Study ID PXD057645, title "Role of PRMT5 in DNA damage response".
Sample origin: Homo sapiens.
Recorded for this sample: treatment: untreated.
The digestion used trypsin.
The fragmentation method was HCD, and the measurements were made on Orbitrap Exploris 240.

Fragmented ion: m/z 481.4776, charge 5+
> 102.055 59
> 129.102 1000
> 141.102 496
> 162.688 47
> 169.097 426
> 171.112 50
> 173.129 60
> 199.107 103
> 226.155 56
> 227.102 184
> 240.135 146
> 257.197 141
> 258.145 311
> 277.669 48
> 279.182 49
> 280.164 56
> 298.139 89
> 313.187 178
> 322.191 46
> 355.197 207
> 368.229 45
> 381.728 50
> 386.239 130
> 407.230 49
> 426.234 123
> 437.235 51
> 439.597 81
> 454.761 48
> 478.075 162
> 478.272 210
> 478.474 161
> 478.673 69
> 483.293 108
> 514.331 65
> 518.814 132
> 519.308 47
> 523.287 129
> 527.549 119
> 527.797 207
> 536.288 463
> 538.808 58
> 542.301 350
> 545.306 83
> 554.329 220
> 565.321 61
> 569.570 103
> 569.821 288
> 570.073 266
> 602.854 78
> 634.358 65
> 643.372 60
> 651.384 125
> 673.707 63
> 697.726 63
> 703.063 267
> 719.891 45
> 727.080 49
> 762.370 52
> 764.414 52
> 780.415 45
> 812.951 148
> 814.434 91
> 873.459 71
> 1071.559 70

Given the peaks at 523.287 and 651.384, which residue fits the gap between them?
For a gap of 128.097, the match is lysine (K), with residue mass 128.095.

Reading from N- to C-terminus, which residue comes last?
Alanine, symbol A.

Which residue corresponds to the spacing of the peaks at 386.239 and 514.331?
The interval measures 128.092 and matches lysine (K), residue mass 128.095.

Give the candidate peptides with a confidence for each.
1) KPAPEKKPAEKKPTTEEKKPAA - 99%

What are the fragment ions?
536.29 -> y10(2+) | 542.30 -> y15(3+) | 258.15 -> y3 | 703.06 -> y19(3+) | 554.33 -> int(PAEKK) | 478.27 -> precursor-17(5+) iso1 | 355.20 -> int(PEK) | 313.19 -> y6-18(2+) | 478.08 -> precursor-17(5+) | 478.47 -> precursor-17(5+) iso2 | 812.95 -> y15(2+) | 240.14 -> y3-18 | 386.24 -> y4 | 523.29 -> b5 | 651.38 -> b6 | 426.23 -> int(APEK) | 483.29 -> int(PEKK) | 298.14 -> int(APE) | 602.85 -> b11(2+) | 873.46 -> y8 | 1071.56 -> y10 | 478.67 -> precursor-17(5+) iso3 | 634.36 -> b6-17 | 514.33 -> y5 | 643.37 -> y6 | 102.06 -> Imm-E | 538.81 -> b10(2+) | 226.16 -> b2 | 280.16 -> b3-17 | 764.41 -> y14(2+) | 437.24 -> y8(2+) | 381.73 -> b7-17(2+) | 279.18 -> b3-18 | 322.19 -> y6(2+) | 368.23 -> y4-18 | 719.89 -> y13-18(2+)